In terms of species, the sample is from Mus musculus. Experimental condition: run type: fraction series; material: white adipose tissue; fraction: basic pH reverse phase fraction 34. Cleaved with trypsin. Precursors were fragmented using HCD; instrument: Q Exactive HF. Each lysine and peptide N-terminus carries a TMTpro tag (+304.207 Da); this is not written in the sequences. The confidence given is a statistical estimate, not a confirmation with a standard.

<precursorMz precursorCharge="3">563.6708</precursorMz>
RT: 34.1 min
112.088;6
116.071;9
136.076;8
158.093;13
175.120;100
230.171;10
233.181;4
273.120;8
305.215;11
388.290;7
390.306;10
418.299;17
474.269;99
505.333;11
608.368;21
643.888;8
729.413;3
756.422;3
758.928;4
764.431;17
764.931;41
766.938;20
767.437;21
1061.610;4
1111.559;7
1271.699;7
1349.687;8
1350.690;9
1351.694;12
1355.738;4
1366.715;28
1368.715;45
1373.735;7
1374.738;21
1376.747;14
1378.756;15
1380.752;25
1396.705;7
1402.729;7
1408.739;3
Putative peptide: ISYKDALDR (confidence 98%)
Chemical formula: C63[13C]14H127N15[15N]4O22
Monoisotopic mass: 1687.9754 Da
Precursor error: +9.0 ppm
Explained intensity: 47%
Bonds covered: 5 of 8
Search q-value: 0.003
Source protein: Plectin (Plec, Q9QXS1)
Location: 4588-4596
Protein's organism: Mus musculus
Precursor neutral mass: 1687.991 Da
Peak annotations: {"y1": 175.12, "y4": 474.27, "y8": 1271.70, "b1": 418.30, "b2": 505.33, "b5^2": 608.37, "b6^2": 643.89, "y1-17": 158.09, "y2-17": 273.12, "a1": 390.31, "imm R-17": 112.09, "imm Y": 136.08, "whole tag": 305.22}